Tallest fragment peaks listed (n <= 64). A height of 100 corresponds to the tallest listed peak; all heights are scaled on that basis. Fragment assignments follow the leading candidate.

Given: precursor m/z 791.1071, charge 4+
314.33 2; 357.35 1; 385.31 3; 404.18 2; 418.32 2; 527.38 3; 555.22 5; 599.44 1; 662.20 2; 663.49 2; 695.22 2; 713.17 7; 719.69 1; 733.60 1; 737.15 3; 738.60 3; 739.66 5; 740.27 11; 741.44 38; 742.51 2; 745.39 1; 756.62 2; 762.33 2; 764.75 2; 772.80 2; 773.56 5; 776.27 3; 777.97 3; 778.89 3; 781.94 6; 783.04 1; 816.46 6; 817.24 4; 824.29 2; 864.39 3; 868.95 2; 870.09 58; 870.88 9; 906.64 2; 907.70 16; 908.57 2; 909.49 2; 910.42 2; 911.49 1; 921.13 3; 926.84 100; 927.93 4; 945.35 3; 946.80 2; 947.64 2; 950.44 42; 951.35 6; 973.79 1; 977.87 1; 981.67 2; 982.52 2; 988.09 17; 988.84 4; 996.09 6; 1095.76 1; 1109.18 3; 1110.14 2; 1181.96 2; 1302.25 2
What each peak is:
1109.18: y21²⁺
870.09: y24³⁺ +C(+57.02)DD
907.70: y25³⁺ +I
926.84: y26³⁺ +G
950.44: y27³⁺ +A
988.09: y28³⁺ +L
314.33: b3 +AEL
385.31: b4 +A
555.22: b6 +GI
945.35: b9 +C(+57.02)DD
Possible peptides:
  AELAGIC(+57.02)DDPSEEKPAKENEASSAEN(+0.98)GDVK: probable, 85%
Calculated mass: 3160.3990 Da
Mass error: +0.1 ppm
Backbone bonds with an ion: 6 of 29
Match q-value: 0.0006
Residues the ladder does not order: A1-E2, C7-D9, P10-K30

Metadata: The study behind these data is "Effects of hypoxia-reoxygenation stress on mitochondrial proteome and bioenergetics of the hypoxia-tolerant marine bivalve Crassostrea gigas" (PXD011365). The specimen is from Magallana gigas. Recorded for this sample: material: gill mitochondria; extract: phosphoprotein-enriched mitochondrial proteins. Protein digestion was performed with trypsin. The data were collected using CID fragmentation. Fragment masses are of low resolution, good to about 0.5 m/z.